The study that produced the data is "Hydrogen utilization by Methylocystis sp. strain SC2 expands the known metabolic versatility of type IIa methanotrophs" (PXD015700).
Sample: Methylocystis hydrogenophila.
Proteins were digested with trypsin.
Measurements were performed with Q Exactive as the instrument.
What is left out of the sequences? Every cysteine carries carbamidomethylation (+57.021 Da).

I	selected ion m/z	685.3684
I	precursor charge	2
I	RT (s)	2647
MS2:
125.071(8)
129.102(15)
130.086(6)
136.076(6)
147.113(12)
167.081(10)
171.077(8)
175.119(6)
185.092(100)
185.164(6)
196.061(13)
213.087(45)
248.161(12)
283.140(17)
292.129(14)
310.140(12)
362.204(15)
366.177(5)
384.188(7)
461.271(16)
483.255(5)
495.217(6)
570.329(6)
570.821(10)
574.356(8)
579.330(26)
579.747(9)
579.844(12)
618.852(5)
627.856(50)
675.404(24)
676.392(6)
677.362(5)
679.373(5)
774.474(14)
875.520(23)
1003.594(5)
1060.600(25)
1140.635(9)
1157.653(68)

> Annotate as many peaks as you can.
y1-H2O: 129.102
y1-NH3: 130.086
y1: 147.113
a2: 185.092
b2: 213.087
y2: 248.161
internal-PGQ: 283.140
b3-H2O: 292.129
b3: 310.140
y3: 362.204
internal-PGQT: 384.188
y4: 461.271
internal-PGQTV: 483.255
b5: 495.217
y11-H2O(2+): 570.329
y11-NH3(2+): 570.821
y5: 574.356
y11(2+): 579.330
y12-H2O(2+): 618.852
y12(2+): 627.856
y6: 675.404
y7: 774.474
y8: 875.520
y10: 1060.600
y11-NH3: 1140.635
y11: 1157.653

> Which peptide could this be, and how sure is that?
DPPGQTVTIVNTK (99%)

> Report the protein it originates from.
TonB-dependent receptor (EHO51_13195, A0A3G8MAR3, Methylocystis rosea), residues 69 to 81 (not unique: other genes encoding it, 1).

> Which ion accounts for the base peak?
The annotation at m/z 185.092 is a2, which stands for the first 2 residues (DP), charge 1+, minus CO.